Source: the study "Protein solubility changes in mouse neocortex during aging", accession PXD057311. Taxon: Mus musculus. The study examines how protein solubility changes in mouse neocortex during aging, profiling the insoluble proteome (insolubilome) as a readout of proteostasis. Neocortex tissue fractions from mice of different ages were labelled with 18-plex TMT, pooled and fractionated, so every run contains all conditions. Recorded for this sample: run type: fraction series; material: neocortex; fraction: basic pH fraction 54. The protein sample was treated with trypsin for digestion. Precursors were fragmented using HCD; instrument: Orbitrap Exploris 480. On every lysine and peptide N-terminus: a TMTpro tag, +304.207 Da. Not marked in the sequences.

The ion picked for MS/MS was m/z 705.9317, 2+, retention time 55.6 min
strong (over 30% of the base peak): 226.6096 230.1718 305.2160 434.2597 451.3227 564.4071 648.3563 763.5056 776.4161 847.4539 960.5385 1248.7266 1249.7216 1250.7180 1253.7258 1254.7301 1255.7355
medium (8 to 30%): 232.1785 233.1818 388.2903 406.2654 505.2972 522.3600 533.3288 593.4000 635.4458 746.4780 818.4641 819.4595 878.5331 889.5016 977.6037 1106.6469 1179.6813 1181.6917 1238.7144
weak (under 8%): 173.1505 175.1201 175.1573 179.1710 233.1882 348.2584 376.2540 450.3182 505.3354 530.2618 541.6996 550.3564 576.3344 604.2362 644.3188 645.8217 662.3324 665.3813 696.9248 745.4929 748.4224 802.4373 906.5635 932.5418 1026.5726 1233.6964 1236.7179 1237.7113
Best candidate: EVDQAIK - 0.99
Elemental formula: C50[13C]14H109N11[15N]4O19; Monoisotopic mass: 1409.8375 Da; Intensity explained: 50%; Bond coverage: 6 of 6; Species: Mus musculus; Residues whose order the peaks leave open: none
Peaks accounted for: y(1)+ (451.3227) | b(5)+ (847.4539) | b(3)+ (648.3563) | b(4)+ (776.4161) | b(6)+ (960.5385) | b(1)+ (434.2597) | y(4)+ (763.5056) | y(2)+ (564.4071) | tag ion (305.2160) | y(3)+ (635.4458) | y(5)+ (878.5331) | b(2)+ (533.3288) | y(6)+ (977.6037) | a(5)+ (819.4595) | a(1)+ (406.2654) | y(4)-NH3+ (746.4780) | a(2)+ (505.3354) | a(4)+ (748.4224) | y(4)-H2O+ (745.4929) | p-H2O++ (696.9248) | a(6)+ (932.5418)